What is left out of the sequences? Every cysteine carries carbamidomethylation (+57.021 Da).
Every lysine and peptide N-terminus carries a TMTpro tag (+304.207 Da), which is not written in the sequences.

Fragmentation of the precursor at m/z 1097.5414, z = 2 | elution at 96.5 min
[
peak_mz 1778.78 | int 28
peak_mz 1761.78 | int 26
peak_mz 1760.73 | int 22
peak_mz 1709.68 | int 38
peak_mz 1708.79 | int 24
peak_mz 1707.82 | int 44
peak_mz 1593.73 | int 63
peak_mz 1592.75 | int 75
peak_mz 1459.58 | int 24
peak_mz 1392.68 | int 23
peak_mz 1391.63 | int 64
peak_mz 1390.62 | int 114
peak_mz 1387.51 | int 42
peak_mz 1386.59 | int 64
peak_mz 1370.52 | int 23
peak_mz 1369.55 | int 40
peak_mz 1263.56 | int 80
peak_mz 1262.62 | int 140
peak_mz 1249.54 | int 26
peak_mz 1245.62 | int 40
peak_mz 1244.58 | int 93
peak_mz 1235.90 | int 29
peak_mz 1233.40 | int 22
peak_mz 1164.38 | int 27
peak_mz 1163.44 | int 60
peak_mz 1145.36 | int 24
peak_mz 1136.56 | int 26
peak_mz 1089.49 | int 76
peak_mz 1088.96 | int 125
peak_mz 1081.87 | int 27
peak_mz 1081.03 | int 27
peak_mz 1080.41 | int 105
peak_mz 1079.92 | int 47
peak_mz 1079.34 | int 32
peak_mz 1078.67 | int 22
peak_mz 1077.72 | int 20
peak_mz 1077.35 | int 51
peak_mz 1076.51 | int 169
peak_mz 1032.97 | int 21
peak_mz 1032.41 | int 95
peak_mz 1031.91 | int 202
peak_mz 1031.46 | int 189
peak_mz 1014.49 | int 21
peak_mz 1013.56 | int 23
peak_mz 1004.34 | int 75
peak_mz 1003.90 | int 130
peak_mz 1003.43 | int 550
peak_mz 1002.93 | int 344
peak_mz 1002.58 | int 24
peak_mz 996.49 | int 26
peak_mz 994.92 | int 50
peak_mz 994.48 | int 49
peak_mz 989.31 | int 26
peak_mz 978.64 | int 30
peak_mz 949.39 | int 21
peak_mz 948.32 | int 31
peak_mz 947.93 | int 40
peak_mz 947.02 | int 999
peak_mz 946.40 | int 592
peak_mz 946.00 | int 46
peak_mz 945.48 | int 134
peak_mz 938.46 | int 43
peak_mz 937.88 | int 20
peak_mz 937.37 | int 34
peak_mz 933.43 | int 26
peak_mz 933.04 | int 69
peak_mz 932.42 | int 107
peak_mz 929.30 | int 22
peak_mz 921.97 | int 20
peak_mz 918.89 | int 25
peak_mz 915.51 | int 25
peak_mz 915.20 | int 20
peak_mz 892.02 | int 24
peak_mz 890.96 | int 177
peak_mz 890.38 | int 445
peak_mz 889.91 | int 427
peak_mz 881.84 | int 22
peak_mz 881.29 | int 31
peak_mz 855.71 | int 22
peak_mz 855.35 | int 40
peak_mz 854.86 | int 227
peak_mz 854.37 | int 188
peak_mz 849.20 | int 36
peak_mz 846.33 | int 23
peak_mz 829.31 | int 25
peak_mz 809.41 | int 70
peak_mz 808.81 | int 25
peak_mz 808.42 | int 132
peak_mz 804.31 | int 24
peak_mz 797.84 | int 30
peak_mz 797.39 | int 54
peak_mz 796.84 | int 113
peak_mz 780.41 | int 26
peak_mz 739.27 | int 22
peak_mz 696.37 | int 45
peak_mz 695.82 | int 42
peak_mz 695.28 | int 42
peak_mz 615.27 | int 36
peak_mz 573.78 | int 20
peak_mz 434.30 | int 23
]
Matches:
1. ENFLHMSVQSDDALLGN (confident)
PTMs: only the fixed ones
Molecular formula: C88[13C]7H149N23[15N]2O32S
Calculated mass: 2193.0697 Da
Error: -0.6 ppm
Share of listed intensity explained: 45%
Backbone bonds with an ion: 13 of 16
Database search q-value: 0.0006
Specificity: one end was not made by the enzyme
Fragment ions: 804.31 -> y8, 932.42 -> y9, 1031.46 -> y10, 1249.54 -> y12, 1386.59 -> y13, 434.30 -> b1, 695.28 -> b3, 808.42 -> b4, 945.48 -> b5, 1076.51 -> b6, 1262.62 -> b8, 1390.62 -> b9, 1592.75 -> b11, 796.84 -> b11 2+, 1707.82 -> b12, 854.86 -> b12 2+, 1778.78 -> b13, 890.38 -> b13 2+, 946.40 -> b14 2+, 1003.43 -> b15 2+, 1013.56 -> y10-H2O, 1369.55 -> y13-NH3, 1244.58 -> b8-H2O, 1761.78 -> b13-NH3, 780.41 -> a4, 1077.35 -> b6 iso1, 1263.56 -> b8 iso1, 1370.52 -> y13-NH3 iso1, 1387.51 -> y13 iso1, 1391.63 -> b9 iso1, 1593.73 -> b11 iso1, 1708.79 -> b12 iso1

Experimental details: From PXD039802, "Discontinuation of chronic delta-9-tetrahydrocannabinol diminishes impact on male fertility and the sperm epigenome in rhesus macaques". Species of origin: Macaca mulatta. Recorded for this sample: run type: fraction series; material: seminal fluid; mixed conditions: pre-THC, moderate THC, heavy THC and post-discontinuation samples plus pooled reference. Proteolysis: trypsin. Data were collected on Orbitrap Fusion. Expect fragment mass errors of up to 0.5 m/z.